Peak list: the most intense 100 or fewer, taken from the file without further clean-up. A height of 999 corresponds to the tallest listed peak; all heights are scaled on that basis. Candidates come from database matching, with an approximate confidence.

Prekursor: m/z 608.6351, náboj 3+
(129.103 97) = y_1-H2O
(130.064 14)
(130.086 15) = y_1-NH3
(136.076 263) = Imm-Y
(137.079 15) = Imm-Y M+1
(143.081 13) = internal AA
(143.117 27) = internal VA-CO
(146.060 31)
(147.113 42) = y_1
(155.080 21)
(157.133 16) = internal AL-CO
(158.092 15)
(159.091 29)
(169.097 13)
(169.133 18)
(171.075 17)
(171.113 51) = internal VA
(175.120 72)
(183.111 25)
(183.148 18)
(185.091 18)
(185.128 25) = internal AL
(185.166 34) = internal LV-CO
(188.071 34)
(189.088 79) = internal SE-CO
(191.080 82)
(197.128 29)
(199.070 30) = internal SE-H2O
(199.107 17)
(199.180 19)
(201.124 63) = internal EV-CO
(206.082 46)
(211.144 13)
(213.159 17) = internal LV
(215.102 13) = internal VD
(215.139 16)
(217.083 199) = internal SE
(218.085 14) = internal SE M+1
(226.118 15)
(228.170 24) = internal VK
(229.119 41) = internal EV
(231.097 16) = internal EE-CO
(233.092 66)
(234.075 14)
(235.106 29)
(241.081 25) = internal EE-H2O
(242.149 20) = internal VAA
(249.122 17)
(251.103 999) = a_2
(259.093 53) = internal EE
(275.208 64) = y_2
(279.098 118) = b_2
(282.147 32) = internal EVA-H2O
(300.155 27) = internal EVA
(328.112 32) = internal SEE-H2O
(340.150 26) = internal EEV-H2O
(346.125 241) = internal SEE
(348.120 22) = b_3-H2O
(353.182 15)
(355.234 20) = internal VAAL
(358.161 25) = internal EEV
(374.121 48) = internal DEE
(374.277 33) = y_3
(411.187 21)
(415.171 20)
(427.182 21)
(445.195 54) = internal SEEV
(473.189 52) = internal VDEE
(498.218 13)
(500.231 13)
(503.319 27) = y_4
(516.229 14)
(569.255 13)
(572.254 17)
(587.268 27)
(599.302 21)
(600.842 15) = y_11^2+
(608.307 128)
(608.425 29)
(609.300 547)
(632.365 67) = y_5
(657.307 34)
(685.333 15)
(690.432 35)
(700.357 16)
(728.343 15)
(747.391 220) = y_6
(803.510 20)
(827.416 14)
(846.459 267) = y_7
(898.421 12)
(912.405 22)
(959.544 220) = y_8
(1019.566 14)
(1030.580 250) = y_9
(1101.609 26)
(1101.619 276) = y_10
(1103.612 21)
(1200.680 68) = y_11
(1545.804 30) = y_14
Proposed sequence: DYSEEVAALVDEEVKK (confidence 0.99)
Elemental formula: C79H126N18O31 | Precursor mass error: -0.1 ppm | Backbone bonds with an ion: 12 of 15 | From protein: ATP-dependent zinc metalloprotease FtsH (ftsH1, A0ABY3Z1S7)

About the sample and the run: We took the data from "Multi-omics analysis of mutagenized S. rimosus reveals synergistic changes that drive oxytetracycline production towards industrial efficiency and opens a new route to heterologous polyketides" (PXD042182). Sample origin: Streptomyces rimosus subsp. rimosus. Recorded for this sample: material: cells. The digest was prepared with trypsin. Source instrument: Q Exactive HF. The peak lists were processed by MaxQuant, which moves fragments of known charge to their 1+ m/z.